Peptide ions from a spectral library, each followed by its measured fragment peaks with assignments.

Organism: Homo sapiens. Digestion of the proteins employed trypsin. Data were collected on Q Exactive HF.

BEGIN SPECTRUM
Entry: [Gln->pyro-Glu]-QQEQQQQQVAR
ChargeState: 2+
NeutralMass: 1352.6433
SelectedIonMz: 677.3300
240.098(100%)(b2) 246.156(72%)(y2) 175.119(50%)(y1) 729.393(29%)(y6) 857.454(27%)(y7) 581.270(26%) 601.342(22%)(y5) 345.224(21%)(y3) 209.246(21%) 473.282(17%)(y4)
101.071(17%)(Imm-Q) 497.203(17%)(b4) 369.144(15%)(b3) 1006.531(14%) 168.882(14%) 103.074(14%) 245.757(13%) 102.499(13%) 906.301(13%) 110.972(13%)
780.400(12%) 121.136(12%)
END SPECTRUM
Estimated probability: 0.99

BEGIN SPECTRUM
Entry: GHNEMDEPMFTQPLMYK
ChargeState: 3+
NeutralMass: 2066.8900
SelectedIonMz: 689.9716
120.081(100%)(Imm-F) 651.354(59%)(y5) 813.284(46%)(b7) 129.102(36%)(y1-H2O) 310.177(24%)(y2) 147.113(20%)(y1) 211.145(20%)(PL internal) 244.166(18%) 1027.528(18%)(y8) 195.087(16%)(b2)
201.106(15%)(PM-CO internal) 684.240(15%)(b6) 342.186(15%)(PLM internal) 228.136(15%) 153.103(14%) 880.456(14%)(y7) 136.076(14%)(Imm-Y) 438.173(14%)(b4) 1041.366(13%)(b9) 762.385(13%)(y6-NH3)
230.114(12%)(TQ internal) 183.150(12%)(PL-CO internal) 110.072(12%)(Imm-H) 441.216(12%)(y3) 130.087(7%)(y1-NH3) 569.215(7%)(b5) 175.119(6%) 229.101(6%)(PM internal) 101.072(6%)(Imm-Q) 804.455(6%)
227.103(6%)(EP internal) 102.056(6%)(Imm-E) 178.062(6%) 249.122(6%)(FT internal) 309.132(5%)(b3) 305.974(5%) 561.302(5%) 115.087(5%) 1158.562(5%)(y9) 785.300(5%)
359.176(5%) 208.207(5%) 104.054(5%)(Imm-M) 377.221(5%) 221.129(5%)(FT-CO internal) 244.095(5%)(NE internal) 852.443(5%) 117.273(4%) 505.255(4%)(y8-H2O 2+) 364.153(4%)
212.103(4%)(TQ-H2O internal) 267.114(4%) 240.134(4%) 226.155(4%) 176.107(4%) 197.013(4%) 1046.589(3%) 245.077(3%)(DE internal) 477.244(3%) 917.552(3%)
597.323(3%) 594.713(3%) 183.112(3%) 316.167(3%)
END SPECTRUM
Estimated probability: 0.99

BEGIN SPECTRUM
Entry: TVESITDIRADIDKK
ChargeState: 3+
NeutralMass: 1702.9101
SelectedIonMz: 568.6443
173.128(100%)(a2) 129.102(32%)(y1-H2O) 201.124(23%)(b2) 752.402(19%)(y13 2+) 275.208(16%)(y2) 130.086(12%)(y1-NH3) 1229.585(12%) 147.113(12%)(y1) 684.364(11%) 743.397(11%)(y13-H2O 2+)
1001.487(9%) 687.883(8%)(y12 2+) 479.784(7%)(y8 2+) 101.071(4%) 128.107(4%) 110.072(4%) 305.979(4%) 835.459(3%) 900.439(3%) 301.131(3%)
120.081(3%) 812.455(3%) 199.071(3%)(ES-H2O internal) 136.076(3%) 456.253(3%)(DIRA internal) 209.268(2%) 1211.558(2%) 103.083(2%) 587.832(2%)(y10 2+) 226.118(2%)
1357.687(2%) 312.154(2%)(b3-H2O) 503.318(2%)(y4) 734.406(2%) 244.129(2%)(DK internal) 157.237(2%) 1605.752(2%) 217.083(2%)(ES internal) 214.344(2%) 245.012(2%)
604.169(2%) 677.458(2%) 156.156(2%) 334.416(2%)
END SPECTRUM
Estimated probability: 0.99